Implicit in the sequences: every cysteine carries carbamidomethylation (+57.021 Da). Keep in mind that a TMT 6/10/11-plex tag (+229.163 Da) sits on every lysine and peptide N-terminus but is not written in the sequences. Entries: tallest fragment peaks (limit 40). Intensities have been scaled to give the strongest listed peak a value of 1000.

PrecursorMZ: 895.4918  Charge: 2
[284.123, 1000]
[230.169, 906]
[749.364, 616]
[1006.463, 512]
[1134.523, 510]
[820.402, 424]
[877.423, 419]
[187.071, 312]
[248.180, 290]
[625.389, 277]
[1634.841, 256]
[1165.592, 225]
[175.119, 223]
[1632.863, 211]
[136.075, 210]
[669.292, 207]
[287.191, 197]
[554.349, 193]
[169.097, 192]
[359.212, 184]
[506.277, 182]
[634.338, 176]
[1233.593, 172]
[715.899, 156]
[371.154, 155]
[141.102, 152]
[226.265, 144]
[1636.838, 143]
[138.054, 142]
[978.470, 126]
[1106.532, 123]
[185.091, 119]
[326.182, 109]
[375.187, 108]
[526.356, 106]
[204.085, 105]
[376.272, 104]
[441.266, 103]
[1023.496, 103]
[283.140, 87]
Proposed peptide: GPGLAPGQLYTYPAR [80%]; or GPGLAPGQIYTYPAR [10%]
Precursor neutral mass: 1788.969 Da
Identified fragments (first sequence):
175.119 → y1
506.277 → y4
1165.592 → y10
287.191 → b1
441.266 → b3
554.349 → b4
625.389 → b5
326.182 → y3-NH3
526.356 → a4
136.075 → imm(Y)
230.169 → cleaved tag

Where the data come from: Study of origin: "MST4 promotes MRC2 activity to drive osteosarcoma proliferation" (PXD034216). Species: Homo sapiens. Conditions of this sample: strain: SaOS-2; material: osteosarcoma cells; tmt mix: MST4 overexpression and empty vector control, three replicates each. Digestion of the proteins employed trypsin. The instrument in this experiment was Orbitrap Fusion; ions were fragmented by HCD.